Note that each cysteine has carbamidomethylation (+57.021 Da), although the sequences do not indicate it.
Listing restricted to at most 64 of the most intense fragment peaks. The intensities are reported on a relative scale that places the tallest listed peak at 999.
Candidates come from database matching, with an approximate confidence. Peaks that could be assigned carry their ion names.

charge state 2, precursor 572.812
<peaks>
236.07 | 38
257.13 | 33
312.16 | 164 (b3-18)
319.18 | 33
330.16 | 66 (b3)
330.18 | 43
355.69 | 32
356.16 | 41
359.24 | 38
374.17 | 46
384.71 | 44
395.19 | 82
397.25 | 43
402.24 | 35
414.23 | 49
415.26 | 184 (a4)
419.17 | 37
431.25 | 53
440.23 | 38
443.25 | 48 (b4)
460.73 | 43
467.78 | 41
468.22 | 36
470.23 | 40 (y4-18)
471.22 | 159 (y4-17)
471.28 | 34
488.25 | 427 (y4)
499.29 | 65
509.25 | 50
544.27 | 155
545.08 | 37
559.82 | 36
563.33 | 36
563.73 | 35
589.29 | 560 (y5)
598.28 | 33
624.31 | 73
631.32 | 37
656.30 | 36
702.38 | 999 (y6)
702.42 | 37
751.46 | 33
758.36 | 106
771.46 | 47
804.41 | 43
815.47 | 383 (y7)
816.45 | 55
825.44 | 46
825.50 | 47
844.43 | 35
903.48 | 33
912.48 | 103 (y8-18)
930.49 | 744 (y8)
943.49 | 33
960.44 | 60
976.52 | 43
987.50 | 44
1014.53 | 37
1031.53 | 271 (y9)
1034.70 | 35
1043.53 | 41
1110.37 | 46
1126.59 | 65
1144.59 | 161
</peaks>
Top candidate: ITDIITPSER (prob. 99%)
Intensity explained: 63%
Backbone bonds with an ion: 6 of 9
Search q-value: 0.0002
Source protein: Flagellar motor switch protein FliN (fliN, P15070)
Stretches of unproven order: P7-R10

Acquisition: The study covers Saccharomyces cerevisiae and Escherichia coli str. K-12 substr. W3110. Conditions of this sample: extract: newly synthesised protein eluate (amino acid-blocked streptavidin beads). The protein sample was treated with trypsin for digestion. The instrument in this experiment was Bruker Daltonics timsTOF series.